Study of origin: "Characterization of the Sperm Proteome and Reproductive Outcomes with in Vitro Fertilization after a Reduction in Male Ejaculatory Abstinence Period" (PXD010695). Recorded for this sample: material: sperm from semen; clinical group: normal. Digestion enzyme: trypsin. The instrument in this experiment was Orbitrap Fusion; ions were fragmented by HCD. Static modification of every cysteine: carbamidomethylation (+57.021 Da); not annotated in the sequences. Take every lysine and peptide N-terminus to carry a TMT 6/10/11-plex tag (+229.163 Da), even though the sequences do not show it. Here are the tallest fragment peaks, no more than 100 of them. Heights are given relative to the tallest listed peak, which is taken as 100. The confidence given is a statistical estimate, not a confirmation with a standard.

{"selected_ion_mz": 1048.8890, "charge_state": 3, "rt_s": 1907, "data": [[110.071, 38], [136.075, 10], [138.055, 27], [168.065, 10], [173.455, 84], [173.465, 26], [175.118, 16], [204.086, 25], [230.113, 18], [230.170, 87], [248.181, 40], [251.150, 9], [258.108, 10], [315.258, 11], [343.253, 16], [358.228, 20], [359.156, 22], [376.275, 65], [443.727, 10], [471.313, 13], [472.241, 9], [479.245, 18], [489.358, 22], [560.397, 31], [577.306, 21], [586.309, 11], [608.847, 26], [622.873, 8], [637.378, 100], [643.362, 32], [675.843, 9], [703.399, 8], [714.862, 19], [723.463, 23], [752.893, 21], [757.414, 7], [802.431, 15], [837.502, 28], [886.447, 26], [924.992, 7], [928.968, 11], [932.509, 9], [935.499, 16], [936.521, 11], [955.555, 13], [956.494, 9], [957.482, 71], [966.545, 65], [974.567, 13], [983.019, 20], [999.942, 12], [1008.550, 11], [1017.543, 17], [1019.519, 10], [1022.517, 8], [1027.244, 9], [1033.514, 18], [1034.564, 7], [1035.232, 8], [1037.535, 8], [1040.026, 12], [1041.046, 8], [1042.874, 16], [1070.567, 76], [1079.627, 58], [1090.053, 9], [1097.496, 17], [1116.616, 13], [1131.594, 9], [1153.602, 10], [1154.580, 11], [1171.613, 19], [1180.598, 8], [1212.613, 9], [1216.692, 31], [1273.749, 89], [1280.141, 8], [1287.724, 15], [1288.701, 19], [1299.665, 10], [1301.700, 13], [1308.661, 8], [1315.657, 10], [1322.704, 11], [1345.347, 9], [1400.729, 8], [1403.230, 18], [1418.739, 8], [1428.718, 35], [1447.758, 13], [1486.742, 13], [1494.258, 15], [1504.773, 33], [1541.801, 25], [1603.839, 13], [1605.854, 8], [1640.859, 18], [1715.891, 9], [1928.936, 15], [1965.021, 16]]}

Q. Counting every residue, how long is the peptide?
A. A total of 24 residues.

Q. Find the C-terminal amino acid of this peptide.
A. Lysine, i.e. K.

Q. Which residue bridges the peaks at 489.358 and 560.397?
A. The residue mass of alanine (A) is 71.037, which matches the gap of 71.039.

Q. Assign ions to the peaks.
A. 376.275 [y1 +K]; 489.358 [y2 +L]; 560.397 [y3 +A]; 723.463 [y4 +Y]; 837.502 [y5 +N]; 966.545 [y6 +E]; 1079.627 [y7 +L]; 1216.692 [y8 +H]; 608.847 [y8++]; 1287.724 [y9 +A]; 1447.758 [y10 +C]; 1504.773 [y11 +G]; 752.893 [y11++]; 1603.839 [y12 +V]; 802.431 [y12++]; 358.228 [b1 +Q]; 471.313 [b2 +L]; 643.362 [b4 +GD]; 886.447 [b6 +NE]; 957.482 [b7 +A]; 1070.567 [b8 +I]; 1171.613 [b9 +T]; 1299.665 [b10 +Q]; 1428.718 [b11 +E]; 1541.801 [b12 +I]; 1640.859 [b13 +V]; 1928.936 [b16 +GCA]; 1033.514 [b17++ +H]; 1090.053 [b18++ +L]; 1154.580 [b19++ +E]; 1153.602 [b9-H2O]; 1400.729 [a11]; 1042.874 [p-H2O+++]; 230.113 [TQ internal]; 251.150 [HL internal]; 258.108 [QE internal]; 359.156 [TQE internal]; 472.241 [ITQE internal]; 110.071 [Imm-H]; 136.075 [Imm-Y]; 230.170 [cleaved tag]

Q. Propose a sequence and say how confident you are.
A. QLGDNEAITQEIVGCAHLENYALK
Confidence: firm
Next best: none

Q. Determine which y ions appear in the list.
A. y1, y2, y3, y4, y5, y6, y7, y8, y9, y10, y11 and y12.